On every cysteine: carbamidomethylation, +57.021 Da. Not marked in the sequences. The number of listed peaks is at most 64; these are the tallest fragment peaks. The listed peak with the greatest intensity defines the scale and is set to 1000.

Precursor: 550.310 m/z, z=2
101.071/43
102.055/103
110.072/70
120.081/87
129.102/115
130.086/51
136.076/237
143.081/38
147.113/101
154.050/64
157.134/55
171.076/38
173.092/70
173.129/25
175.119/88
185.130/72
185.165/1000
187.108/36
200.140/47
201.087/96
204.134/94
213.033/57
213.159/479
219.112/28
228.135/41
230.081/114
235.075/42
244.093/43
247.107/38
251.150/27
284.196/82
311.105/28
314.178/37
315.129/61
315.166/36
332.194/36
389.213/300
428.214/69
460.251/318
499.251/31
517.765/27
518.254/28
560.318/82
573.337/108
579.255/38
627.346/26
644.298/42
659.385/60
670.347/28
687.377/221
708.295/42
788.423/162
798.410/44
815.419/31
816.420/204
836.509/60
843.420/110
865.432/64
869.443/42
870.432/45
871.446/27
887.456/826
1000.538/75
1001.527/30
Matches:
  VLAENLAGQGK - very strong
Molecular formula: C47H82N14O16 | Matched intensity: 72% | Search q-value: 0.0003 | Protein: Titin isoform X1 (ttn.1, A0AC58GHJ4) | Position in protein: 8231-8241 | Stretches of unproven order: none
Matched peaks: y1 +K at 147.113 | y2 +G at 204.134 | y3 +Q at 332.194 | y4 +G at 389.213 | y5 +A at 460.251 | y6 +L at 573.337 | y7 +N at 687.377 | y8 +E at 816.420 | y9 +A at 887.456 | y10 +L at 1000.538 | b2 +VL at 213.159 | b3 +A at 284.196 | y1-H2O at 129.102 | y1-NH3 at 130.086 | y2-NH3 at 187.108 | y3-NH3 at 315.166 | y7-NH3 at 670.347 | y8-H2O at 798.410 | y9-H2O at 869.443 | y9-NH3 at 870.432 | a2 at 185.165 | internal-LA-CO at 157.134 | internal-AE-CO at 173.092 | internal-LA at 185.130 | internal-NL-CO at 200.140 | internal-AE at 201.087 | internal-NL at 228.135 | internal-EN at 244.093 | internal-AEN at 315.129 | internal-LAEN at 428.214 | imm Q at 101.071 | imm E at 102.055

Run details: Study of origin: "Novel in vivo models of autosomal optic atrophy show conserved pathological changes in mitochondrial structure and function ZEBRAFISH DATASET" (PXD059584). The sample analysed here came from Danio rerio. Conditions of this sample: material: larval heads. For digestion, trypsin was used. Mass spectrometer: Q Exactive. Fragments with a clear isotope pattern were recalculated as singly charged ions.